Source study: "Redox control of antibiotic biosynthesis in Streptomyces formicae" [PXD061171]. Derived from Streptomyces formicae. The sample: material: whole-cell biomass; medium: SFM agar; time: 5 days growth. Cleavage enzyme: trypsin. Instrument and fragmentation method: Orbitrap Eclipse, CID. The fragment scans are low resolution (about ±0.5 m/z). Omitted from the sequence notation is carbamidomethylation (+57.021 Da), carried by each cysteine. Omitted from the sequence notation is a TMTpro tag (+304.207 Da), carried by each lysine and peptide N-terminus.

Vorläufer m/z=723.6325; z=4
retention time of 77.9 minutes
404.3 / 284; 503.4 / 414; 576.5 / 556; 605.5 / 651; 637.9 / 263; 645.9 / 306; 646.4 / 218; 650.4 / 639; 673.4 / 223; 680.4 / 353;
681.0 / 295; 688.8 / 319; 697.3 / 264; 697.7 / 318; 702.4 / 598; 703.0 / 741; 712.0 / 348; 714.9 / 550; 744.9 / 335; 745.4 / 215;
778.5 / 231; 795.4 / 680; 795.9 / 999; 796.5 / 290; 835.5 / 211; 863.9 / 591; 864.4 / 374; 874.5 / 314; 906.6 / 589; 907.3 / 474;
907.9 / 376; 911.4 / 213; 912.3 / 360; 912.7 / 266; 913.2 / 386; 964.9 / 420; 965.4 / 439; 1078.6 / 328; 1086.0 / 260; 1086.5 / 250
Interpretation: VVFAGGQDSHGELPYRPAAFLAER
Confidence: almost certain, 99%
PTMs: only the fixed ones | Precursor mass error: -1.4 ppm | Bond coverage: 14 of 23 | Source protein: Abhydrolase, alpha/beta hydrolase fold (KY5_0113c, A0A291Q0E8) | Neutral mass: 2890.501 Da | Order taken from the database: L13-R16, P17-E23
Interpreted peaks: y8 874.5, y12^2+ 702.4, y14^2+ 795.9, y15^2+ 863.9, y15^3+ 576.5, y16^2+ 907.3, y16^3+ 605.5, y17^2+ 965.4, y20^2+ 1086.0, b1 404.3, b2 503.4, b3 650.4, b5 778.5, b6 835.5, b8 1078.6, b11^2+ 680.4, b12^2+ 744.9, b16^3+ 673.4, b23^3+ 906.6